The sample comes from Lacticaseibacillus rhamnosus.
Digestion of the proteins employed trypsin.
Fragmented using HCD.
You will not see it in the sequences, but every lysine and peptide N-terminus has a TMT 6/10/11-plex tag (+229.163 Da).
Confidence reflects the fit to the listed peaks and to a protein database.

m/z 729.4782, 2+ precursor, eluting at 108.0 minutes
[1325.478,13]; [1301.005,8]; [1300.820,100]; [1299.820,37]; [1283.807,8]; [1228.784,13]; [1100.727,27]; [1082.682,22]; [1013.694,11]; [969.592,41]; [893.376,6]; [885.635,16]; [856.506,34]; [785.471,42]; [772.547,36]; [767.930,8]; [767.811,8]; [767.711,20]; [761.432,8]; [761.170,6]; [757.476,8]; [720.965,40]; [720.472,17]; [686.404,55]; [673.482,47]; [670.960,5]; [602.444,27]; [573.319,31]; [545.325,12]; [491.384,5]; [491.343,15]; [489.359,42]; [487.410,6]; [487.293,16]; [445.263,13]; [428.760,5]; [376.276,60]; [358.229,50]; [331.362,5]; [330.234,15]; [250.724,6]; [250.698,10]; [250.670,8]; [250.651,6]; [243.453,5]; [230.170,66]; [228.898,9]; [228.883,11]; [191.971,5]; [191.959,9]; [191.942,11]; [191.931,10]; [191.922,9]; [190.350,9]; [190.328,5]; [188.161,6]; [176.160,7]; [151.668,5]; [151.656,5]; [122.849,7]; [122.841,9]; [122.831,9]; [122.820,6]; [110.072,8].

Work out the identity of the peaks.
230.170 intact tag, 330.234 a1, 358.229 b1, 376.276 y1, 445.263 b2, 489.359 y2, 545.325 a3, 573.319 b3, 602.444 y3, 673.482 y4, 686.404 b4, 720.472 parent-H2O²⁺, 720.965 parent-NH3²⁺, 757.476 a5, 772.547 y5, 785.471 b5, 856.506 b6, 885.635 y6, 969.592 b7, 1013.694 y7, 1082.682 b8, 1100.727 y8

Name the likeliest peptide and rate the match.
QSQLVAIIK
Posterior probability: 99%
Alternative assignments: n/a

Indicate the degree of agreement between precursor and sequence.
Compared with the calculated m/z (729.4764), the error amounts to +2.4 ppm.

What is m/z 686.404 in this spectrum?
You are looking at b4 at m/z 686.404, which corresponds to the first 4 residues (QSQL), charge 1+.